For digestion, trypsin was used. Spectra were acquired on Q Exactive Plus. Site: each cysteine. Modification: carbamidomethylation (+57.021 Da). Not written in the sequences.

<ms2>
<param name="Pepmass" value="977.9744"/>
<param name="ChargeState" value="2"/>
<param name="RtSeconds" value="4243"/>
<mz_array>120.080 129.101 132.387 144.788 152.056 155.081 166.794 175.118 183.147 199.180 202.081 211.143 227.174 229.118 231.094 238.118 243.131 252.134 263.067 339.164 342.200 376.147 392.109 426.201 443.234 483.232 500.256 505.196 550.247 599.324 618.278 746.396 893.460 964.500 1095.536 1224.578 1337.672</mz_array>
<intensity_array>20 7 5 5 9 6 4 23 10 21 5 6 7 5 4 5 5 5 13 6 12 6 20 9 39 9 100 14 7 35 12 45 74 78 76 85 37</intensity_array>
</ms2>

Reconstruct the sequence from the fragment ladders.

A precursor at m/z 977.9744 with charge 2+ means a neutral mass of 1953.934 Da.

From the C-terminus, the y series, with water plus one proton (19.018) as its origin:
y1 175.118: +156.100 = R
y 443.234: +268.116 = a gap that may be H + M (this step gives no order)
y 500.256: +57.022 = G
y 599.324: +99.068 = V
y 746.396: +147.072 = F
y 893.460: +147.064 = F
y 964.500: +71.040 = A
y 1095.536: +131.036 = M
y 1224.578: +129.042 = E
y 1337.672: +113.094 = L/I
Step from the last y ion to MH+: 617.27 = unidentified residues

Reading from the N-terminal end, the b series starts at a proton (1.007):
b2 227.174: +226.167 = perhaps L/I + L/I
b3 342.200: +115.026 = D
b5 618.278: +276.078 = a gap that may be E + M(+15.99) (this step gives no order)

So far the sequence reads <gap 226.167>D<gap 276.078>LEMAFFVG<gap 268.116>R, with masses in place of the unread parts. Leu and Ile weigh the same, so both are written L.

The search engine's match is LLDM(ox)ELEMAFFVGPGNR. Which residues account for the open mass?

LL accounts for the 226.167 gap (calc. 226.168).
M(ox)E accounts for the 276.078 gap (calc. 276.078).
PGN accounts for the 268.116 gap (calc. 268.117).
The peptide's calculated mass is 1953.933 Da.

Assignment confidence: secure
Explained peaks:
F immonium: 120.080
internal GP: 155.081
y1: 175.118
a2: 199.180
b2: 227.174
internal LD: 229.118
internal EL: 243.131
internal DM(ox): 263.067
b3: 342.200
internal DM(ox)E: 392.109
y4: 443.234
y5-NH3: 483.232
y5: 500.256
internal LDM(ox)E: 505.196
y6: 599.324
b5: 618.278
y7: 746.396
y8: 893.460
y9: 964.500
y10: 1095.536
y11: 1224.578
y12: 1337.672